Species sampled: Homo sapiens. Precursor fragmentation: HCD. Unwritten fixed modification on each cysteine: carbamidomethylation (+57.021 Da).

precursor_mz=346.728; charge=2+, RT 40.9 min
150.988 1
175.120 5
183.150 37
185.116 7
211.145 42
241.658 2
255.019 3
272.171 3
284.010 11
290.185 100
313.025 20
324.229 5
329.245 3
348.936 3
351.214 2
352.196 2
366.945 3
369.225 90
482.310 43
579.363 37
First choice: LPLPPR
Certainty: very strong
PTMs: none
Cleavages seen: 5 of 5
Measured neutral mass: 691.441 Da
Residues whose order the peaks leave open: none
Assignments: 175.120 y1 | 183.150 a2 | 211.145 b2 | 241.658 y4^2 | 272.171 y2 | 290.185 y5^2 | 324.229 b3 | 351.214 y3-H2O | 352.196 y3-NH3 | 369.225 y3 | 482.310 y4 | 579.363 y5